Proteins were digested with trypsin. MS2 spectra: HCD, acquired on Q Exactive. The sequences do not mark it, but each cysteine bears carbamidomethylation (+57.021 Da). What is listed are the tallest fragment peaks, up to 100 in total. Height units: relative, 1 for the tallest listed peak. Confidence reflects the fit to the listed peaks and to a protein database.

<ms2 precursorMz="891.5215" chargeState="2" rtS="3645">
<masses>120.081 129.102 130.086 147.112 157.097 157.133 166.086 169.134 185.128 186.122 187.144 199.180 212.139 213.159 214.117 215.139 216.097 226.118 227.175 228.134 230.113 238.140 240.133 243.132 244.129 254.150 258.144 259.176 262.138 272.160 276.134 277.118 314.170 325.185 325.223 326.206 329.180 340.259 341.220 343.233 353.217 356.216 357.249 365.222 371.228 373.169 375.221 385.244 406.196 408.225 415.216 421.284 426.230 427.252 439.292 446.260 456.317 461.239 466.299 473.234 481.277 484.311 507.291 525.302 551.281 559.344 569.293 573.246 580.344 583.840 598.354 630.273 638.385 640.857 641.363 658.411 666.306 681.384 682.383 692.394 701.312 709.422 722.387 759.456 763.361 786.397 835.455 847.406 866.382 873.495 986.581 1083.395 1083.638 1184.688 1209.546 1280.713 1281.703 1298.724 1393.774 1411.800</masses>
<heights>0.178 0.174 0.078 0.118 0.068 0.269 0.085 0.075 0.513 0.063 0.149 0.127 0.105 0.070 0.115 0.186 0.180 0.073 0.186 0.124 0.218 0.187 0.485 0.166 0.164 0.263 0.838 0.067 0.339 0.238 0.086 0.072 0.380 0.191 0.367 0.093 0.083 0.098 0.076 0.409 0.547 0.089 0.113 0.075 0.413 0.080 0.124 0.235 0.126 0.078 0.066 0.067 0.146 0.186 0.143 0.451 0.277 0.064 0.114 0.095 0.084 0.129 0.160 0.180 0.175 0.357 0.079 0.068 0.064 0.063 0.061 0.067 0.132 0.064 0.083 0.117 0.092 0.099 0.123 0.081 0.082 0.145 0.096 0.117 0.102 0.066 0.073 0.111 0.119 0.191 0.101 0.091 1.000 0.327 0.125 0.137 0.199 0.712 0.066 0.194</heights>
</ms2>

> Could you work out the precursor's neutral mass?
1781.028 Da, from (m/z − 1.00728) × 2.

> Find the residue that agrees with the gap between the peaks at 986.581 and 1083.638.
The gap is 97.057, which matches proline (P), residue mass 97.053.

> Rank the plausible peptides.
1) VGTLINTPLNTVIALDK (prob. 0.99)

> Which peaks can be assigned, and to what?
- y1, 147.11
- y2, 262.14
- y3, 375.22
- y4, 446.26
- y5, 559.34
- y6, 658.41
- y7, 759.46
- y8, 873.50
- y9, 986.58
- y10, 1083.64
- y11, 1184.69
- y12, 1298.72
- y13, 1411.80
- b2, 157.10
- b3, 258.14
- b4, 371.23
- b5, 484.31
- b6, 598.35
- y1-NH3, 130.09
- y2-H2O, 244.13
- y11-H2O++, 583.84
- y12-H2O, 1280.71
- y12-NH3, 1281.70
- y12-H2O++, 640.86
- b3-H2O, 240.13
- b4-H2O, 353.22
- b5-H2O, 466.30
- b6-H2O, 580.34
- b7-H2O, 681.38
- a2, 129.10
- a4, 343.23
- a5, 456.32
- int IA-CO, 157.13
- int IA, 185.13
- int TL-CO, 187.14
- int LI-CO, 199.18
- int VI, 213.16
- int TL, 215.14
- int NT, 216.10
- int LI, 227.18
- int IN, 228.13
- int GTL-H2O, 254.15
- int GTL, 272.16
- int PLN, 325.19
- int INT, 329.18
- int LIN, 341.22
- int GTLI, 385.24
- int INTP, 426.23
- int PLNTV, 525.30
- int PLNTVI, 638.39
- y12-H2O++ isotope, 641.36

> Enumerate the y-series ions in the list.
y1, y2, y3, y4, y5, y6, y7, y8, y9, y10, y11, y12 and y13.

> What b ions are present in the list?
b2, b3, b4, b5 and b6.

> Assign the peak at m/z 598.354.
You are looking at b6 at m/z 598.354, which corresponds to the first 6 residues (VGTLIN), charge 1+.